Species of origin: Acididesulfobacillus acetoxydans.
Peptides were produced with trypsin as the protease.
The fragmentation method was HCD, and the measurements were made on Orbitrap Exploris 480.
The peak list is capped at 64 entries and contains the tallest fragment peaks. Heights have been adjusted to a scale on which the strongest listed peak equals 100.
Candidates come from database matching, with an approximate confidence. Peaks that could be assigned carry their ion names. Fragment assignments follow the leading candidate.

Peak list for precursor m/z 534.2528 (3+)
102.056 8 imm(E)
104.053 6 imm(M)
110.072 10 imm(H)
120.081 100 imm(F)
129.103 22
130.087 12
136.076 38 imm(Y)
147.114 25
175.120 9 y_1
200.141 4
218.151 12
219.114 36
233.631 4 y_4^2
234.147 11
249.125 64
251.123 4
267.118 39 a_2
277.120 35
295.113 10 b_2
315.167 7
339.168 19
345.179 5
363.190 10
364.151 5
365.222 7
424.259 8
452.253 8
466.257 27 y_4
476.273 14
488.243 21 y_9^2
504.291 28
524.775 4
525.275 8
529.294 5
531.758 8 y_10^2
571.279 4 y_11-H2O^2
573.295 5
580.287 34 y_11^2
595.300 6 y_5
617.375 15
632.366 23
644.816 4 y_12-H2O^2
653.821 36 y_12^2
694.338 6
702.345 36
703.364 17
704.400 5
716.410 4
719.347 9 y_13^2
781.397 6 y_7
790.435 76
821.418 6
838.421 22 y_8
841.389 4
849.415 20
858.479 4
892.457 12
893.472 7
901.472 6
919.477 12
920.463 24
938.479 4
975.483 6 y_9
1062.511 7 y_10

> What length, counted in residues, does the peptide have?
Length: 14 residues.

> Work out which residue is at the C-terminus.
That is arginine (R).

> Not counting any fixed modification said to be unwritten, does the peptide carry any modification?
The answer is no.

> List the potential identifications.
YMFPSHGSVEPGHR
Confidence: 99%

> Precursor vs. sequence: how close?
m/z calculated: 534.2490. Resulting error: +7.1 ppm.